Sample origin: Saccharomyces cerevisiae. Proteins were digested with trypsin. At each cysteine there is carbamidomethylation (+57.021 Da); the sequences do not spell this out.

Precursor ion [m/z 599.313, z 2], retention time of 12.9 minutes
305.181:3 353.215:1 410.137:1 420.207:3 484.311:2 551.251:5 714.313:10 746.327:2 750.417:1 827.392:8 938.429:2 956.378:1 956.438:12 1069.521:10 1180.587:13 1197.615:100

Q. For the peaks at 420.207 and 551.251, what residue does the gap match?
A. The separation is 131.044, consistent with methionine (M) at residue mass 131.040.

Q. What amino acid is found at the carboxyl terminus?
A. Lysine, i.e. K.

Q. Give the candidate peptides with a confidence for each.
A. {"KIELYMDSAK": "99%"}

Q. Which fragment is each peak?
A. 305.181: y3 +SAK | 420.207: y4 +D | 551.251: y5 +M | 714.313: y6 +Y | 827.392: y7 +L | 956.438: y8 +E | 1069.521: y9 +I | 484.311: b4 | 938.429: y8-H2O | 353.215: b3-H2O | 1197.615: p | 410.137: internal-YMD

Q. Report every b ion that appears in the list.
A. b4.